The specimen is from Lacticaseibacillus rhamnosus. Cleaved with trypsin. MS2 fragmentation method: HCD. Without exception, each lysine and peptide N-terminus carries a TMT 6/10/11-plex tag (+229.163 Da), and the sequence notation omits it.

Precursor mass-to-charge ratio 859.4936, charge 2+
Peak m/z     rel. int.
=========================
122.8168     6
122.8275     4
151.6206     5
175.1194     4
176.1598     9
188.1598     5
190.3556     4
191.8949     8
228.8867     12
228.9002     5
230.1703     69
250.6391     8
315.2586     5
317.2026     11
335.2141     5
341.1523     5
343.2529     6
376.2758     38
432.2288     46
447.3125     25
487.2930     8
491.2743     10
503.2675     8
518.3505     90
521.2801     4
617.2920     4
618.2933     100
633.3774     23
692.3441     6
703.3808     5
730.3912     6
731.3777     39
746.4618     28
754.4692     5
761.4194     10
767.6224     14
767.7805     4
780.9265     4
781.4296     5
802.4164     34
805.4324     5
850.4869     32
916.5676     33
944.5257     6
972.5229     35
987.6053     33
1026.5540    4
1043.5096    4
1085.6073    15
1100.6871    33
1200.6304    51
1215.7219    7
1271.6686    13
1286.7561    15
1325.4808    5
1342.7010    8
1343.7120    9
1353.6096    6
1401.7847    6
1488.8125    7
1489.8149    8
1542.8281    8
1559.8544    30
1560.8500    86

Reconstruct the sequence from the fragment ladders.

The precursor appears at m/z 859.4936 with charge 2+; its neutral mass is 1716.973 Da.

y ions in order from the C-terminus, measured from water plus a proton (19.018):
y1 376.2758: +357.2580 = K(+229.16)
y2 447.3125: +71.0367 = A
y3 518.3505: +71.0380 = A
y4 633.3774: +115.0269 = D
y5 746.4618: +113.0844 = L/I
y7 916.5676: +170.1058 = a mass that would fit A + V, or G + L/I
y8 987.6053: +71.0377 = A
y9 1100.6871: +113.0818 = L/I
y10 1215.7219: +115.0348 = D
y11 1286.7561: +71.0342 = A
y12 1401.7847: +115.0286 = D
Step from the final y ion to the whole peptide (MH+): 316.20 = S with the terminal +229.16

Start at 1.007 (a proton) and follow the b series from the N-terminus:
b1 317.2026: +316.1953 = S with the terminal +229.16
b2 432.2288: +115.0262 = D
b3 503.2675: +71.0387 = A
b4 618.2933: +115.0258 = D
b5 731.3777: +113.0844 = L/I
b6 802.4164: +71.0387 = A
b8 972.5229: +170.1065 = a mass that would fit A + V, or G + L/I
b9 1085.6073: +113.0844 = L/I
b10 1200.6304: +115.0231 = D
b11 1271.6686: +71.0382 = A
b12 1342.7010: +71.0324 = A
The whole peptide (MH+ - H2O) lies 357.27 above the last b ion, matching K(+229.16)

Sequence with mass gaps: SDADLA{170.1065}LDAAK. Any L could be I.

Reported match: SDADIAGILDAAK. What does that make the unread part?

The gap of 170.1065 is GI, calculated 170.106.
The whole peptide comes to 1716.966 Da, against 1716.973 measured.

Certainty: 99%
Peak labels: y1 376.2758; y2 447.3125; y3 518.3505; y4 633.3774; y5 746.4618; y7 916.5676; y8 987.6053; y9 1100.6871; y10 1215.7219; y11 1286.7561; y12 1401.7847; b1 317.2026; b2 432.2288; b3 503.2675; b4 618.2933; b5 731.3777; b6 802.4164; b8 972.5229; b9 1085.6073; b10 1200.6304; b11 1271.6686; b12 1342.7010; a5 703.3808; a8 944.5257; parent-H2O^2 850.4869; intact tag 230.1703; b12 13C 1343.7120